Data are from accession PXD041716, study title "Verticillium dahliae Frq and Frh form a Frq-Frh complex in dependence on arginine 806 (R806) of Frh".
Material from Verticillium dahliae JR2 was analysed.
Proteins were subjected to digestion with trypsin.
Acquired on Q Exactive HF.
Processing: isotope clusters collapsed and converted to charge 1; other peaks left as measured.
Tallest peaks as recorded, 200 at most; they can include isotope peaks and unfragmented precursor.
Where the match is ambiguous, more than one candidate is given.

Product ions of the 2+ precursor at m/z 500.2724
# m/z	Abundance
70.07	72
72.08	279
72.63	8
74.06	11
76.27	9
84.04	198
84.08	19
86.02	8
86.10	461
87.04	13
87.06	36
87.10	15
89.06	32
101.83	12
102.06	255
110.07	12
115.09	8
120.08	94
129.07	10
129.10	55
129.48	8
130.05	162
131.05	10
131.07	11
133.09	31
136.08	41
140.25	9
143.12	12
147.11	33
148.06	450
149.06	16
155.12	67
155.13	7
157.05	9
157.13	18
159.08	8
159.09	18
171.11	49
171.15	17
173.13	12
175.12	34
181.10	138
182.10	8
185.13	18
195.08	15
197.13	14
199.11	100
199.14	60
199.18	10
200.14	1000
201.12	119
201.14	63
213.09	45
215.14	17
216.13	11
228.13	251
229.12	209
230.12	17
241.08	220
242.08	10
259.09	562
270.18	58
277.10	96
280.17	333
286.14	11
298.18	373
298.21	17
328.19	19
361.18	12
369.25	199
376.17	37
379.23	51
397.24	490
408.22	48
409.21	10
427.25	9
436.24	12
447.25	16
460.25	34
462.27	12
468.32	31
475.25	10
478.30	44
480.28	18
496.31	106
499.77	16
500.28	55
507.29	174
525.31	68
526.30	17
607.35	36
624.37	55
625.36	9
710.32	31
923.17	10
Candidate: [+57.0215]-GLPTVVVEE
Estimated confidence: about even
Peak identities:
  70.07 P immonium
  72.08 V immonium
  74.06 T immonium
  84.04 E-18 immonium
  86.10 L/I immonium
  87.06 a1
  87.10 L/I immonium M+1
  102.06 E immonium
  130.05 y1-18
  131.05 y1-18 M+1
  148.06 y1
  149.06 y1 M+1
  171.11 internal PT-28
  171.15 internal VV-28
  173.13 internal TV-28
  181.10 internal PT-18
  199.11 internal PT
  199.14 internal VV
  200.14 a2
  201.12 internal TV
  201.14 a2 M+1
  228.13 b2
  229.12 internal VE
  230.12 internal VE M+1
  259.09 y2-18
  277.10 y2
  280.17 internal PTV-18
  298.18 internal PTV
  298.21 internal VVV
  328.19 internal VVE
  376.17 y3
  397.24 internal PTVV
  408.22 b4-18
  427.25 internal VVVE
  496.31 internal PTVVV
  507.29 b5-18
  525.31 b5
  624.37 b6
  625.36 internal PTVVVE